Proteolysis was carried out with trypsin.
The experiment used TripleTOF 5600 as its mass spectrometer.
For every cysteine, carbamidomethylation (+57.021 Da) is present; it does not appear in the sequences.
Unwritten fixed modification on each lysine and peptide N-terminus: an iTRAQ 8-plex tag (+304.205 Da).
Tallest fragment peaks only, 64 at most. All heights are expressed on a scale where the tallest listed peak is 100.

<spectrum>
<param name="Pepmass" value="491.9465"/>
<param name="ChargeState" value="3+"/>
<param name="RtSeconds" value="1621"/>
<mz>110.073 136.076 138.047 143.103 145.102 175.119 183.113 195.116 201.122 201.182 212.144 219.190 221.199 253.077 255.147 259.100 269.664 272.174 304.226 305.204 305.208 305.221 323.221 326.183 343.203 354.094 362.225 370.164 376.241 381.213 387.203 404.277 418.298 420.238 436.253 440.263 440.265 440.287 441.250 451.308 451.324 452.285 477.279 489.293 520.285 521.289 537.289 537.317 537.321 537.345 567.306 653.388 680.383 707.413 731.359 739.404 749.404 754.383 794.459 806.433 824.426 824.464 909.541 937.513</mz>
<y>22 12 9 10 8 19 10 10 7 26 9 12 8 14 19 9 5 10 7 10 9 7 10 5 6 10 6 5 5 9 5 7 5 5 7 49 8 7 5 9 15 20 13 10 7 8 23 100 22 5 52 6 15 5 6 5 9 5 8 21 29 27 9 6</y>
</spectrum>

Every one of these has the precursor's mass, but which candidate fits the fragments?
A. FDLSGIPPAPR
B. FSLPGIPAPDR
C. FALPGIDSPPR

A
Matched fragment ions of the b and y series: 12 for A, 3 for B and 3 for C.

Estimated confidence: high
Annotation:
y5+	537.32
b2+	567.31
y4+	440.26
b5+	824.46
b5-H2O+	806.43
b1+	452.29
y2-NH3+	255.15
y1+	175.12
b3+	680.38
internal-LS-H2O	183.11
y2+	272.17
internal-PP	195.12
a6+	909.54
b4-H2O+	749.40
whole tag	305.21
y8+	794.46
internal-LS	201.12
y5-NH3+	520.29
y3+	343.20
b6+	937.51
y7+	707.41
y3-NH3+	326.18